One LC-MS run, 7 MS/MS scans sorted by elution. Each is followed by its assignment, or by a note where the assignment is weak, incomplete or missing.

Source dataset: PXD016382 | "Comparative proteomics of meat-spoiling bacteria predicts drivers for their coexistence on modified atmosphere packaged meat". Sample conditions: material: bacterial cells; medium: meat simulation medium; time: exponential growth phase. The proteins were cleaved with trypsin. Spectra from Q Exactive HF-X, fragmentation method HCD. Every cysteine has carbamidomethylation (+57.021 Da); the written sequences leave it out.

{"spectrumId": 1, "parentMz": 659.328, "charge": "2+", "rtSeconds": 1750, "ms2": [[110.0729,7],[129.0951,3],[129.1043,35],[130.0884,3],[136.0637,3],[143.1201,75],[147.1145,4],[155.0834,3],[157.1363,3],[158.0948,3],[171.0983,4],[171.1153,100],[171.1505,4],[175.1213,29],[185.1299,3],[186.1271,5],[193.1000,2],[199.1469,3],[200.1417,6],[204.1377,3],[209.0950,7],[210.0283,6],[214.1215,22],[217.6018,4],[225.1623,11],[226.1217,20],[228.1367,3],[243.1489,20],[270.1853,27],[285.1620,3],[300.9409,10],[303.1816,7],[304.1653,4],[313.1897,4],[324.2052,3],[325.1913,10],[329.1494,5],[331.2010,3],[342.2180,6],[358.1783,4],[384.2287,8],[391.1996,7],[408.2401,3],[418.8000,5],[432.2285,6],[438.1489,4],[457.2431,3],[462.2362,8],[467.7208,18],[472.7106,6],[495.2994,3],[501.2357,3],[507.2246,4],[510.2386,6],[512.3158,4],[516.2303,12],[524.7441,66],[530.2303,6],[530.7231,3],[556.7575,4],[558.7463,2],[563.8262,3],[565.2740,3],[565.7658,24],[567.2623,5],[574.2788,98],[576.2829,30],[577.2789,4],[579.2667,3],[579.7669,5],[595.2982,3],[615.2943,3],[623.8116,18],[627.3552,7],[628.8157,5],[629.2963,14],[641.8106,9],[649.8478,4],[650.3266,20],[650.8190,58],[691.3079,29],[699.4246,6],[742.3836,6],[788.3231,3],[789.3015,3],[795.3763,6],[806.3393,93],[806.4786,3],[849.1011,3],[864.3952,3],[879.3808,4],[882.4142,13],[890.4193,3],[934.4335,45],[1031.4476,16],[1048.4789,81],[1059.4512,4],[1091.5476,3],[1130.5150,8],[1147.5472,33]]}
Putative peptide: AVVNKDDNASER
Confidence in the match: 0.90
Monoisotopic mass: 1316.6321 Da; Bonds covered: 11 of 11; Observed mass: 1316.641 Da; Order taken from the database: none
Annotated peaks:
171.1153  b2
574.2788  y10²⁺
806.3393  y7
1048.4789  y9
143.1201  a2
524.7441  y9²⁺
650.8190  precursor-NH3²⁺
934.4335  y8
1147.5472  y10
576.2829  y5
175.1213  y1
691.3079  y6
270.1853  b3
565.7658  y10-NH3²⁺
214.1215  VN internal
243.1489  NK internal
650.3266  precursor-H2O²⁺
467.7208  y8²⁺
623.8116  y11²⁺
1031.4476  y9-NH3
516.2303  y9-NH3²⁺
1130.5150  y10-NH3
384.2287  b4
462.2362  y4
627.3552  b6
391.1996  y3
342.2180  VNK internal
742.3836  b7
186.1271  VN-CO internal
171.1505  VV-CO internal
358.1783  NKD internal
304.1653  y2
313.1897  VVN internal
158.0948  y1-NH3
495.2994  b5-NH3
615.2943  y11-NH3²⁺
199.1469  VV internal
788.3231  y7-H2O
565.2740  y10-H2O²⁺
457.2431  VNKD internal

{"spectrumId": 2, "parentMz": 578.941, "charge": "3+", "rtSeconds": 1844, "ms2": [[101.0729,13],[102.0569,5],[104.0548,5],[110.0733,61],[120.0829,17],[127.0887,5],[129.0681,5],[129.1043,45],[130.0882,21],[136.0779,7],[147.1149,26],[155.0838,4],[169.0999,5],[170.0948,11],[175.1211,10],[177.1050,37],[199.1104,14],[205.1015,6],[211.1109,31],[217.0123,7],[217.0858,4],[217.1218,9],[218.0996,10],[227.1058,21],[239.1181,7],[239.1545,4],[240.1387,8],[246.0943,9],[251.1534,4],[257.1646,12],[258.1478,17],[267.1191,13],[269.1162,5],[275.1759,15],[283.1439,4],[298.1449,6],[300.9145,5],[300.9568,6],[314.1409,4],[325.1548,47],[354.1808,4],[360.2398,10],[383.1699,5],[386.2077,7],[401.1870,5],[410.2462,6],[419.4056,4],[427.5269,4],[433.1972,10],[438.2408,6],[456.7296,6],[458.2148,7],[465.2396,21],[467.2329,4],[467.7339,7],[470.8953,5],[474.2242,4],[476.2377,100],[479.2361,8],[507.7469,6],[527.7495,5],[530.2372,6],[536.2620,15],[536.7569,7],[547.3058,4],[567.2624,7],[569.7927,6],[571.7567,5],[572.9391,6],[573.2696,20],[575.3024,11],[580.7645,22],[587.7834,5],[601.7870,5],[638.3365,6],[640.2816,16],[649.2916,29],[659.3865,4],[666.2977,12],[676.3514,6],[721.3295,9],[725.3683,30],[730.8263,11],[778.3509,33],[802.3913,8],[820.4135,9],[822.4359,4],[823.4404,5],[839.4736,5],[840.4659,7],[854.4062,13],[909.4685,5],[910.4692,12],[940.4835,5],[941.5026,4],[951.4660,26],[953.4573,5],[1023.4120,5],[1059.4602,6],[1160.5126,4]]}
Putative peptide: LN[-17.0265]NIHTSGHGGMEEQK
Confidence in the match: 0.55
Other contenders: LNN[-17.0265]IHTSGHGGMEEQK (confidence 0.15)
Observed mass: 1733.801 Da
Annotated peaks (top candidate):
110.0733  immonium H
325.1548  b3
129.1043  y1-H2O
778.3509  y7
211.1109  b2
649.2916  y12²⁺
147.1149  y1
580.7645  y11²⁺
130.0882  y1-NH3
573.2696  precursor-NH3³⁺
258.1478  y2-NH3
640.2816  y12-H2O²⁺
275.1759  y2
536.2620  b11²⁺
101.0729  immonium Q
666.2977  b13²⁺
257.1646  y2-H2O
730.8263  b14²⁺
575.3024  b5
820.4135  b8
246.0943  GGM internal
721.3295  y6
479.2361  b9²⁺
802.3913  b8-H2O
386.2077  y3-H2O
1059.4602  y10
507.7469  b10²⁺
410.2462  a4
676.3514  b6
438.2408  b4
530.2372  y10²⁺
572.9391  precursor-H2O³⁺
527.7495  b11-NH3²⁺
104.0548  immonium M
102.0569  immonium E
470.8953  y13³⁺
571.7567  y11-H2O²⁺
383.1699  HTSG internal
547.3058  a5
1160.5126  y11

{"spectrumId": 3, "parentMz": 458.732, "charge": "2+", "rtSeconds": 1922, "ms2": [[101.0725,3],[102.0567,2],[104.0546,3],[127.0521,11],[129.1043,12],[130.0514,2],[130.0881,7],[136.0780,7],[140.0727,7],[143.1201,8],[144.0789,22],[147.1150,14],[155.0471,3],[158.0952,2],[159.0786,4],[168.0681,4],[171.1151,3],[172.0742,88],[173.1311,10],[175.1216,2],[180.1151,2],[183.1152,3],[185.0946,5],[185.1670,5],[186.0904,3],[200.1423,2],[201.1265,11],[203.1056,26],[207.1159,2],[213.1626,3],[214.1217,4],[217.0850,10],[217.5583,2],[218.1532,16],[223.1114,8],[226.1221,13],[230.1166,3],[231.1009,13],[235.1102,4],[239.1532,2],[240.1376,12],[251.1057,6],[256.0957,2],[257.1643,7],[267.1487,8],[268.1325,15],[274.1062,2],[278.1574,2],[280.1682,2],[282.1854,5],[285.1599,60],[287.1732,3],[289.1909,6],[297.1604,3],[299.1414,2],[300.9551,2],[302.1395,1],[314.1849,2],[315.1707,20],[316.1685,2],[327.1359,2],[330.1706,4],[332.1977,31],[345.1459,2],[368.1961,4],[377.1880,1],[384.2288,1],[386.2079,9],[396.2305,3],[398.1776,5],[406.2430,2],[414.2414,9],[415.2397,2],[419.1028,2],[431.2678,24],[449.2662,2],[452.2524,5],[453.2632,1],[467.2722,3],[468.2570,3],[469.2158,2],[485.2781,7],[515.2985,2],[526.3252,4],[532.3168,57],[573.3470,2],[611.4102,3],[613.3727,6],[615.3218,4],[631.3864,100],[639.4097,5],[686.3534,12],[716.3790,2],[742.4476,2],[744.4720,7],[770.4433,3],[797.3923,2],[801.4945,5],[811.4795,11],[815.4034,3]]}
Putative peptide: TEAYYAAK
Confidence in the match: 0.90
Monoisotopic mass: 915.4338 Da; Bonds covered: 7 of 7; Observed mass: 915.449 Da; Order taken from the database: none
Annotated peaks:
203.1056  a2
218.1532  y2
147.1150  y1
231.1009  b2
686.3534  y6
129.1043  y1-H2O
201.1265  y2-NH3
130.0881  y1-NH3
136.0780  immonium Y
289.1909  y3
452.2524  y4
615.3218  y5
815.4034  y7
200.1423  y2-H2O
102.0567  immonium E
797.3923  y7-H2O
302.1395  b3

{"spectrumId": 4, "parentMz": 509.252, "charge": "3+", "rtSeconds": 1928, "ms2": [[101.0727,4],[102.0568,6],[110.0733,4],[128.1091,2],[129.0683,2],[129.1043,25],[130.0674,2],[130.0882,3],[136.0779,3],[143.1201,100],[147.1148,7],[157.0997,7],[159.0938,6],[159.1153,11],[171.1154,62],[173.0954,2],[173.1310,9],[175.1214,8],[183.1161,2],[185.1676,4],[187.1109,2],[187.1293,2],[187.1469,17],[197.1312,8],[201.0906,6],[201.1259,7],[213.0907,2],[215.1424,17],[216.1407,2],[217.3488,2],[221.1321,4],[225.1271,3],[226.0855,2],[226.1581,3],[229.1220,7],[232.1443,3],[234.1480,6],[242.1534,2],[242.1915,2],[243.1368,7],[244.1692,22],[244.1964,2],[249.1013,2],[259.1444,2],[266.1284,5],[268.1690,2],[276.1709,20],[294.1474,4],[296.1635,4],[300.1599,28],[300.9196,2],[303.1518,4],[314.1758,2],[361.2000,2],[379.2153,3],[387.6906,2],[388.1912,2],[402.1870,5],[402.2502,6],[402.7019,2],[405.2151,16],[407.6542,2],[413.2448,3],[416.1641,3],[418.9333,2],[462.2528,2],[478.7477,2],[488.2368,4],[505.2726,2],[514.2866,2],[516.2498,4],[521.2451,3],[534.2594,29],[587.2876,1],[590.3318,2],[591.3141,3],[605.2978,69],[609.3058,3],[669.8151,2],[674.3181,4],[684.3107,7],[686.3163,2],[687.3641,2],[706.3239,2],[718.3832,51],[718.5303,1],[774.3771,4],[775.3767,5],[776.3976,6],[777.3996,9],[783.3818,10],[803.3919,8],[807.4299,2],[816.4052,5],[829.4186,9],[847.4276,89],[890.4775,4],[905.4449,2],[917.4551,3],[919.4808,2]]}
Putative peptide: HQITENQWEDPK via the M+1 peak
Confidence in the match: 0.80
Observed mass: 1524.734 Da (M+1 peak)
Annotated peaks:
129.1043  y1-H2O
244.1692  y2
147.1148  y1
102.0568  immonium E
159.0938  immonium W
266.1284  b2
110.0733  immonium H
488.2368  y4
101.0727  immonium Q
674.3181  y5
130.0882  y1-NH3
609.3058  b5
226.1581  y2-H2O
379.2153  b3
706.3239  b6-NH3
462.2528  b4-H2O
361.2000  b3-H2O
249.1013  b2-NH3

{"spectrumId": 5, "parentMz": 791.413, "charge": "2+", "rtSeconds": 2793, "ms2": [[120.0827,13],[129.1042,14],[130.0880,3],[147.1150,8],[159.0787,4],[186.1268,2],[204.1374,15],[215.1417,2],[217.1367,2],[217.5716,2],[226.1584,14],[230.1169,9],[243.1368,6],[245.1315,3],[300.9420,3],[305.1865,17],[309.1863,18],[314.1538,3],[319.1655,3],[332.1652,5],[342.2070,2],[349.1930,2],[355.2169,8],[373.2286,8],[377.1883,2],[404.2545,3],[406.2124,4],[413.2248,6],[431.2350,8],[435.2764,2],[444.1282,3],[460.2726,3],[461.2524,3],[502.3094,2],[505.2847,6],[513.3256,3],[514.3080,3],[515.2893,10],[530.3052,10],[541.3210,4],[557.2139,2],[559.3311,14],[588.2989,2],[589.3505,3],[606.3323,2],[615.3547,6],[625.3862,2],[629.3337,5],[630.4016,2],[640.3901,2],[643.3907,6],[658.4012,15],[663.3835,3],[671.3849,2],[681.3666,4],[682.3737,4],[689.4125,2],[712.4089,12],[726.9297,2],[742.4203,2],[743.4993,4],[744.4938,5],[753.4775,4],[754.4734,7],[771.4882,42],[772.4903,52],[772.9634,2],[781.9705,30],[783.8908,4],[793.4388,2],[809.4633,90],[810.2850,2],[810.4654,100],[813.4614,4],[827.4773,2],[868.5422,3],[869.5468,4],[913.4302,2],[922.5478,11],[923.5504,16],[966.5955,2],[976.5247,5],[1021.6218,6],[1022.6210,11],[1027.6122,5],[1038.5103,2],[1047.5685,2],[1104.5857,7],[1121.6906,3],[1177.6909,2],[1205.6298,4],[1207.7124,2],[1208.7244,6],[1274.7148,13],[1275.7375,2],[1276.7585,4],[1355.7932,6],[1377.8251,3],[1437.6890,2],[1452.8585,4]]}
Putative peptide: TGAFTGAYAINPVN[+0.9840]GK
Confidence in the match: 0.90
Monoisotopic mass: 1580.7835 Da; Bonds covered: 13 of 15; Observed mass: 1580.811 Da; Order taken from the database: T1-G2, P12-V13
Annotated peaks:
204.1374  y2
129.1042  y1-H2O
120.0827  immonium F
515.2893  y5
230.1169  b3
147.1150  y1
1104.5857  y11
976.5247  y9
629.3337  y6
1205.6298  y12
813.4614  y8
159.0787  b2
319.1655  y3
130.0880  y1-NH3
349.1930  a4
1047.5685  y10
742.4203  y7
186.1268  y2-H2O
377.1883  b4

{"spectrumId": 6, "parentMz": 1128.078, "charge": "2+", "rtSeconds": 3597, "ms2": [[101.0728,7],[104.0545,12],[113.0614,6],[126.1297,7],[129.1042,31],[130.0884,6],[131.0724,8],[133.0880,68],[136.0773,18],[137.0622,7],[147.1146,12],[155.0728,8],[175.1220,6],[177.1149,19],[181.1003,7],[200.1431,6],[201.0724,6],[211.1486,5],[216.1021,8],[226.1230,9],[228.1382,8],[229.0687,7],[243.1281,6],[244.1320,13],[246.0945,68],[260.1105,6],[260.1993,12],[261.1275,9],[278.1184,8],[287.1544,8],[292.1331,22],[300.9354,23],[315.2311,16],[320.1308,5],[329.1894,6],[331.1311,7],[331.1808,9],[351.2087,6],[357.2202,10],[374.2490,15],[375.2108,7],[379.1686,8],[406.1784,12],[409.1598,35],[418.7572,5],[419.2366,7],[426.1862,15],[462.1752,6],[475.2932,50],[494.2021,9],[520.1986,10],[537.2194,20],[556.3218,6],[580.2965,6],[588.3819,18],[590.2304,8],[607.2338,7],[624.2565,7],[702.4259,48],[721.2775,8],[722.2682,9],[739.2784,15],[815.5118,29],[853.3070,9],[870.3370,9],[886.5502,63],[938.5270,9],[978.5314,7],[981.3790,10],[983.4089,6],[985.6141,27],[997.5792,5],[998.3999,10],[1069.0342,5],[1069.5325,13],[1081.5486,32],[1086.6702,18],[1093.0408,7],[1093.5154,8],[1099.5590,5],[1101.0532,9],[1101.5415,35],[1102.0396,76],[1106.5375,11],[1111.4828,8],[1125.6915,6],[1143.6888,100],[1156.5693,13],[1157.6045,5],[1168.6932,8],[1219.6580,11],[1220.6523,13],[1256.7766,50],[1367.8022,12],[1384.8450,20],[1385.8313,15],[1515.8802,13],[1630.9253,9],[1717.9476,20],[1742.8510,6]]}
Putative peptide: MNYQSDMQLGTVALNITNLK via the M+1 peak
Confidence in the match: 0.99
Monoisotopic mass: 2253.1133 Da; Bonds covered: 18 of 19; Observed mass: 2254.141 Da (M+1 peak); Order taken from the database: M1-N2
Annotated peaks:
1143.6888  y11
246.0945  b2
886.5502  y8
475.2932  y4
1256.7766  y12
702.4259  y6
409.1598  b3
129.1042  y1-H2O
815.5118  y7
985.6141  y9
292.1331  YQ internal
537.2194  b4
1717.9476  y16
1384.8450  y13
136.0773  immonium Y
1086.6702  y10
588.3819  y5
374.2490  y3
739.2784  b6
1515.8802  y14
147.1146  y1
104.0545  immonium M
260.1993  y2
1367.8022  y13-NH3
406.1784  NYQ internal
357.2202  y3-NH3
520.1986  b4-NH3
853.3070  b7-NH3
870.3370  b7
1630.9253  y15
216.1021  QS internal
721.2775  b6-H2O
1111.4828  b9
228.1382  LN internal
278.1184  NY internal
379.1686  YQS internal
624.2565  b5
101.0728  immonium Q
229.0687  b2-NH3
607.2338  b5-NH3
331.1311  QSD internal
1125.6915  y11-H2O
130.0884  y1-NH3
200.1431  LN-CO internal
260.1105  MQ internal
462.1752  QSDM internal
329.1894  NIT internal

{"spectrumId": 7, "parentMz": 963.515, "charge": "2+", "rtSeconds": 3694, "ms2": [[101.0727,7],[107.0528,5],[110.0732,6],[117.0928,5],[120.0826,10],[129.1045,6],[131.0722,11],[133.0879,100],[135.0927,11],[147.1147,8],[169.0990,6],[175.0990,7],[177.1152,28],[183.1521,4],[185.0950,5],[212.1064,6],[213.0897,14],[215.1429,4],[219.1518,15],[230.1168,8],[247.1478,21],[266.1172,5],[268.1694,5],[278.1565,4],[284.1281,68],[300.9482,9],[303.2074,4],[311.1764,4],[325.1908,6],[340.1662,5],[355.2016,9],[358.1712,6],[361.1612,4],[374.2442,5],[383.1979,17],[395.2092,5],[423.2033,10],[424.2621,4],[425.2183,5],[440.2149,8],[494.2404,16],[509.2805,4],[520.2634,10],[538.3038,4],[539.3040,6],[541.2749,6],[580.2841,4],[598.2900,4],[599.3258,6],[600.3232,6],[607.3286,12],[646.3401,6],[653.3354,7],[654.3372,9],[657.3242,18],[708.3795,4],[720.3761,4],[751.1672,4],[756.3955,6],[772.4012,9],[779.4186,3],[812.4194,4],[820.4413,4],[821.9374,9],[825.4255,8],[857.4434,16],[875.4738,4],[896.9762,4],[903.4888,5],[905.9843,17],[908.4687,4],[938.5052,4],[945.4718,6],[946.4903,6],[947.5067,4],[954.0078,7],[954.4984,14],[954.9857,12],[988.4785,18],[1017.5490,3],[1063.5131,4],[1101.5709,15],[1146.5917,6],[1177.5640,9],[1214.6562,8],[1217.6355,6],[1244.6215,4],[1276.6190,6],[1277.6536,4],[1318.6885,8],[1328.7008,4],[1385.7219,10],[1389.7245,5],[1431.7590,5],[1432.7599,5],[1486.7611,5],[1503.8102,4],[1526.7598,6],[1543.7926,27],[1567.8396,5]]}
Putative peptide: N[+0.9840]GLHALTAEAAADMALAGVK via the M+1 peak
Confidence in the match: 0.80
Observed mass: 1925.015 Da (M+1 peak)
Annotated peaks:
494.2404  b5
954.4984  precursor-NH3²⁺
607.3286  b6
423.2033  b4
1318.6885  y14
147.1147  y1
954.0078  precursor-H2O²⁺
1217.6355  y13
600.3232  y13-H2O²⁺
110.0732  immonium H
1146.5917  y12
129.1045  y1-H2O
1432.7599  y15 13C
1431.7590  y15
374.2442  y4
395.2092  a4
896.9762  y19-NH3²⁺
908.4687  b9
509.2805  y11²⁺
708.3795  b7
820.4413  y17²⁺
303.2074  y3
875.4738  y9
1017.5490  y11
779.4186  b8